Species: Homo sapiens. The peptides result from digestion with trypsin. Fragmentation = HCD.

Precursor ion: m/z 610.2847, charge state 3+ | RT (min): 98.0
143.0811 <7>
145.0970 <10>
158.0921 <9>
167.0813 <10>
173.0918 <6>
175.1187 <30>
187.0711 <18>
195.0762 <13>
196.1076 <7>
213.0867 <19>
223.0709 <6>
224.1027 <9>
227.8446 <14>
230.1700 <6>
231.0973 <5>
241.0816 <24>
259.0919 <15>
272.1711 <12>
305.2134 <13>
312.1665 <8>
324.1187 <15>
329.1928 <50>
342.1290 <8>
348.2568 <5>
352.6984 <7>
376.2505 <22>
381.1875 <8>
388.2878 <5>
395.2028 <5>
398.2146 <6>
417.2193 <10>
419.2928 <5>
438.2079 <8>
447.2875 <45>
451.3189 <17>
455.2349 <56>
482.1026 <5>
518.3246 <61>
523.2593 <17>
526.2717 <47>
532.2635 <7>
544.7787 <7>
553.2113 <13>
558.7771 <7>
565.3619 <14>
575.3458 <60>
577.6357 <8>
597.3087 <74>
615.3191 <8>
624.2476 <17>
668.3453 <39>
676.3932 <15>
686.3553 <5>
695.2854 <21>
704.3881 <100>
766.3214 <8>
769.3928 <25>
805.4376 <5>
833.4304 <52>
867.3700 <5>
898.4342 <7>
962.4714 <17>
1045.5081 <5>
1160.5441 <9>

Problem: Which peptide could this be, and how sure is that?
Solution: (+304.21)-AAAGEEETAAAGS(+79.97)PGR, probability 0.99

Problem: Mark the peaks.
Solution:
- 704.3881: b5
- 597.3087: y7-H3PO4
- 518.3246: b3
- 575.3458: b4
- 455.2349: y5-H3PO4
- 833.4304: b6
- 329.1928: y3
- 526.2717: y6-H3PO4
- 447.2875: b2
- 668.3453: y8-H3PO4
- 175.1187: y1
- 769.3928: y9-H3PO4
- 241.0816: internal EE-H2O
- 376.2505: b1
- 695.2854: y7
- 213.0867: internal ET-H2O
- 187.0711: internal GE
- 962.4714: b7
- 624.2476: y6
- 259.0919: internal EE
- 676.3932: a5
- 553.2113: y5
- 305.2134: cleaved tag
- 145.0970: internal TA-CO
- 158.0921: y1-NH3
- 312.1665: y3-NH3
- 766.3214: y8
- 898.4342: y10-H3PO4
- 143.0811: internal AA
- 398.2146: y4-H3PO4
- 173.0918: internal TA
- 419.2928: a2
- 231.0973: internal ET
- 867.3700: y9
- 805.4376: a6
- 1045.5081: b8-H2O
- 348.2568: a1

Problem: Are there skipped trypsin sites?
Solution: No, none.

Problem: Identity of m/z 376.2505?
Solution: The signal at m/z 376.2505 is annotated b1: the first residue (A), charge 1+.

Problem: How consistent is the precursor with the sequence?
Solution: Since the calculated m/z is 610.2848, the error works out to -0.1 ppm.